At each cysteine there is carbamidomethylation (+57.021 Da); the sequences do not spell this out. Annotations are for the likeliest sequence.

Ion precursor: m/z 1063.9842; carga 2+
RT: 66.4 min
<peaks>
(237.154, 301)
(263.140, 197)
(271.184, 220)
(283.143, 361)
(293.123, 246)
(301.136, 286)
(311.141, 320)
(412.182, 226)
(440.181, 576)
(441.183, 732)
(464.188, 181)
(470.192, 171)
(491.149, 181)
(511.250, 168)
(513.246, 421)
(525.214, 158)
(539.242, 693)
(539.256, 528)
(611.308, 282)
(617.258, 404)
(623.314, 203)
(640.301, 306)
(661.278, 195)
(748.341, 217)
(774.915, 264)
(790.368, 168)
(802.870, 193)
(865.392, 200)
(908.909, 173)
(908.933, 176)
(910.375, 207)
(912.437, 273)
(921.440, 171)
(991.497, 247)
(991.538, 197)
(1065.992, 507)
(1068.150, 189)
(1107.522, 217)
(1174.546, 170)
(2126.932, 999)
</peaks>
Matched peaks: 513.246 (y4), 912.437 (y7), 908.909 (y15²⁺), 311.141 (b2), 440.181 (b3), 539.256 (b4), 640.301 (b5), 293.123 (b2-H2O), 283.143 (a2), 412.182 (a3)
Likeliest peptide: YFEVTDEAPYVHYLSMY (45%)
Precursor neutral mass: 2125.954 Da

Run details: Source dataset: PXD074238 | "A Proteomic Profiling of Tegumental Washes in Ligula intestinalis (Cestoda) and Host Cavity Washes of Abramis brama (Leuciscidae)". The study characterises the host–parasite interface between Ligula intestinalis plerocercoids and their fish host, the common bream. Proteomes of tegumental washes from the parasite surface and of body cavity washes from infected and uninfected bream were compared, with each sample run in duplicate. Sample conditions: extract: PBS wash with protease inhibitors. Proteins were subjected to digestion with trypsin. Mass spectrometer: timsTOF Pro.